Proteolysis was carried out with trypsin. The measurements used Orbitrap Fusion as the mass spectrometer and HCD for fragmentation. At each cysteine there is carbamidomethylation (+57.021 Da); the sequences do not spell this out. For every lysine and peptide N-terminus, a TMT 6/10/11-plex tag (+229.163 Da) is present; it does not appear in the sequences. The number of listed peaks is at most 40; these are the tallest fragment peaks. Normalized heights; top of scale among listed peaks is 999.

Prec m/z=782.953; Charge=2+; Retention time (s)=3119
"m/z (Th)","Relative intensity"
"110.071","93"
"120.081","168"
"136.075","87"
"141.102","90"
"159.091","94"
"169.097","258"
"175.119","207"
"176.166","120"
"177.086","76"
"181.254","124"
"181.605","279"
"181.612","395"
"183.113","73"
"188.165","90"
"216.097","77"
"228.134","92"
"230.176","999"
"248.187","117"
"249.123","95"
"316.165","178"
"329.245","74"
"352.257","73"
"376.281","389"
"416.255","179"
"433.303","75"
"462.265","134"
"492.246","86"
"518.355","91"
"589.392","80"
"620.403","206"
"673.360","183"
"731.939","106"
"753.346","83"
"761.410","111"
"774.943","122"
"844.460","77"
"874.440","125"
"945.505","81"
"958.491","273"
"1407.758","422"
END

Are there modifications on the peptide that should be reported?
No, nothing to report.

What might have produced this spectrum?
WLSNNTPFK
Match confidence: firm

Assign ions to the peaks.
120.081	Imm-F
159.091	Imm-W
376.281	y1
416.255	b1
620.403	y3
844.460	b5
945.505	b6

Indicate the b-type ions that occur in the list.
b1, b5 and b6.

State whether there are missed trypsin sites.
Zero.